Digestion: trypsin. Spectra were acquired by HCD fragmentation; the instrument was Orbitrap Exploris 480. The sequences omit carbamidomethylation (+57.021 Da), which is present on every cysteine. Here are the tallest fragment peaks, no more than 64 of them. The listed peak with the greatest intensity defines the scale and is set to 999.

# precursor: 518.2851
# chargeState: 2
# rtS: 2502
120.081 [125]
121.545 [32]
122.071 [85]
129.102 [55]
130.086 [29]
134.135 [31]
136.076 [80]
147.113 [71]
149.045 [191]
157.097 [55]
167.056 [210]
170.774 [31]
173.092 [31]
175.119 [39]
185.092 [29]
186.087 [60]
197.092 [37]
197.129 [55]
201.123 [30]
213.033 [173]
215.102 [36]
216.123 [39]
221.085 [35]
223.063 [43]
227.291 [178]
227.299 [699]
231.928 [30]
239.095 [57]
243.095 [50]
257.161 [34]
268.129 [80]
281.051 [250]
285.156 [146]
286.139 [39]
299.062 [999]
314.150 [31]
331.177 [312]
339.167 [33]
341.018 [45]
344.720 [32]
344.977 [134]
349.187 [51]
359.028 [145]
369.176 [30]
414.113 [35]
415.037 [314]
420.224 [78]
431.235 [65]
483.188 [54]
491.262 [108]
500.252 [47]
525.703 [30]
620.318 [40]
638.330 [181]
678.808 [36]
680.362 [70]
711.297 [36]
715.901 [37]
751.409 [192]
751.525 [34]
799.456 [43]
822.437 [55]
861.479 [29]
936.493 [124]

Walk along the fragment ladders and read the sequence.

Charge 2+ and m/z 518.2851 put the neutral mass of the precursor at 1034.556 Da.

The y ladder begins at 19.018 (water plus a proton) and is read from the C-terminus:
y1 147.113: +128.095 = K
y? 349.187: +202.074 = a mass that would fit A + M, or D + S
y? 420.224: +71.037 = A
y? 491.262: +71.038 = A
y? 638.330: +147.068 = F
y? 751.409: +113.079 = L/I
y? 936.493: +185.084 = a mass that would fit A + N, or G + Q
Spacing between the final y ion and MH+: 99.07 = V

From a start of one proton (1.007), the b ions read from the N-terminal end:
b? 157.097: +156.090 = a mass that would fit R, or G + V
b? 285.156: +128.059 = Q

Joining the ladders at b 157.097 and y 936.493: 57.02 = G

So far the sequence reads VGQLFAA[202.074 Da]K, with masses in place of the unread parts. Each L may be isoleucine.

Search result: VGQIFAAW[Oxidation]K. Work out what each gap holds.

202.074 = W[Oxidation] (calculated 202.074)
Calculated mass 1034.555 Da; observed 1034.556 Da.

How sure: 0.90
Peak identities: 120.081 Imm-F | 129.102 a2 | 130.086 y1-NH3 | 147.113 y1 | 157.097 b2 | 257.161 a3 | 268.129 b3-NH3 | 285.156 b3 | 331.177 y2-H2O | 349.187 y2 | 420.224 y3 | 491.262 y4 | 638.330 y5 | 751.409 y6 | 936.493 y8